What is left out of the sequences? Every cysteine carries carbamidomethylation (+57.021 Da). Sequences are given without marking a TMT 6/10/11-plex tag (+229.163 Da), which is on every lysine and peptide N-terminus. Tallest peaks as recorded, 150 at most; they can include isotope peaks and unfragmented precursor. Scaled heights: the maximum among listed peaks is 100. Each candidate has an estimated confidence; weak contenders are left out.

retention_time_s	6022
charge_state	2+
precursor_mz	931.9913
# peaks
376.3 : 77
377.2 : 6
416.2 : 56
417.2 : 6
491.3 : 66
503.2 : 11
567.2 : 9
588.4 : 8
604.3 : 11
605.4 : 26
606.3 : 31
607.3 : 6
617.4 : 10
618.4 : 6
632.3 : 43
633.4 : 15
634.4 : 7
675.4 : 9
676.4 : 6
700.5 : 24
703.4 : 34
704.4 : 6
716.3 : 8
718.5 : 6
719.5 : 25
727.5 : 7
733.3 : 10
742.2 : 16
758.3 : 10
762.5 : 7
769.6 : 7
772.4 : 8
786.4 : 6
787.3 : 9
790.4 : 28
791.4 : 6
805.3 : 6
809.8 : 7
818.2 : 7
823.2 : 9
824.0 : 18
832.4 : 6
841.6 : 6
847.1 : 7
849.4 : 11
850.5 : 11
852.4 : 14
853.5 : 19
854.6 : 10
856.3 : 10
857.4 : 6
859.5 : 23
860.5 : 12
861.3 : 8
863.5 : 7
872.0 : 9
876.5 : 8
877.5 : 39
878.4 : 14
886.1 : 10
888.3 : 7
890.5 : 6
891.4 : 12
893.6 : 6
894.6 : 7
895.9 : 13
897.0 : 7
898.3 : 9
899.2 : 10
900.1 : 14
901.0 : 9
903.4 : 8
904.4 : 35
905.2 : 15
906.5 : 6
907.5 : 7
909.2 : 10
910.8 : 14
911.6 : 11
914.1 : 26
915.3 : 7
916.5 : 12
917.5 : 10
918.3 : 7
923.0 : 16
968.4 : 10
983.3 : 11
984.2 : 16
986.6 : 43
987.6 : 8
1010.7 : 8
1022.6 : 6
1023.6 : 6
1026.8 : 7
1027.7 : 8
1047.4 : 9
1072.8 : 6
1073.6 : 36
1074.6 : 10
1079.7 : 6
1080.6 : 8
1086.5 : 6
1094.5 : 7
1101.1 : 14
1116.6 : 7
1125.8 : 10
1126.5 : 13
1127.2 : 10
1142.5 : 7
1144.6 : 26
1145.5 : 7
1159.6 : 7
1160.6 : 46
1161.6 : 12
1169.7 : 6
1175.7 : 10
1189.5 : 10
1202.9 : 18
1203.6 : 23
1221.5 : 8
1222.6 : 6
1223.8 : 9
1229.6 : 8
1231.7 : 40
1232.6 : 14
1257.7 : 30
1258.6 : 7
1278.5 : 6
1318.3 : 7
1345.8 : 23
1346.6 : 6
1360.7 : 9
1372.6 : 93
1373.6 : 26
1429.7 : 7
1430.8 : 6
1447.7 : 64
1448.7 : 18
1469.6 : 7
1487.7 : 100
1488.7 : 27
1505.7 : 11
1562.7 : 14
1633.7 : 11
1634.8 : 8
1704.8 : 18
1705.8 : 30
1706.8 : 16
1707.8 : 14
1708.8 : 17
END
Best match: ADSEASSGPLLDDK
How sure: very high
Calculated monoisotopic mass: 1861.9675 Da; Mass error: +0.3 ppm; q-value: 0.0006; Protein: SLIT-ROBO Rho GTPase-activating protein 3 (Srgap3, Q812A2); Position in protein: 815-828; Precursor neutral mass: 1861.968 Da; Residues the ladder does not order: G8-P9
Peak identities: 1487.7 (b(13)+); 1372.6 (b(12)+); 376.3 (y(1)+); 491.3 (y(2)+); 1447.7 (y(12)+); 416.2 (b(2)+); 1160.6 (y(9)+); 632.3 (b(4)+); 986.6 (y(7)+); 1231.7 (y(10)+); 877.5 (b(7)+); 1073.6 (y(8)+); 703.4 (b(5)+); 606.3 (y(3)+); 1257.7 (b(11)+); 790.4 (b(6)+); 1488.7 (b(13)+ 13C); 1144.6 (b(10)+); 1373.6 (b(12)+ 13C); 719.5 (y(4)+); 859.5 (b(7)-H2O+); 1448.7 (y(12)+ 13C); 923.0 (precursor-H2O++); 633.4 (b(4)+ 13C); 878.4 (b(7)+ 13C); 1232.6 (y(10)+ 13C); 1562.7 (y(13)+); 1161.6 (y(9)+ 13C); 916.5 (b(8)-H2O+); 860.5 (b(7)-H2O+ 13C); 604.3 (a(4)+); 849.4 (a(7)+); 503.2 (b(3)+); 1074.6 (y(8)+ 13C); 1360.7 (y(11)+); 675.4 (a(5)+); 772.4 (b(6)-H2O+); 1229.6 (a(11)+); 987.6 (y(7)+ 13C); 1258.6 (b(11)+ 13C); 1469.6 (b(13)-H2O+); 762.5 (a(6)+); 1116.6 (a(10)+); 1429.7 (y(12)-H2O+); 1145.5 (b(10)+ 13C); 704.4 (b(5)+ 13C); 832.4 (y(5)+); 417.2 (b(2)+ 13C); 607.3 (y(3)+ 13C); 791.4 (b(6)+ 13C); 377.2 (y(1)+ 13C)

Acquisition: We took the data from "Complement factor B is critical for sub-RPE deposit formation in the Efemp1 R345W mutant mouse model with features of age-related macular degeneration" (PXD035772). Origin (species): Mus musculus. The sample was digested using trypsin. Measured on Orbitrap Fusion Lumos (CID). MS2 resolution: low (0.5 m/z tolerance).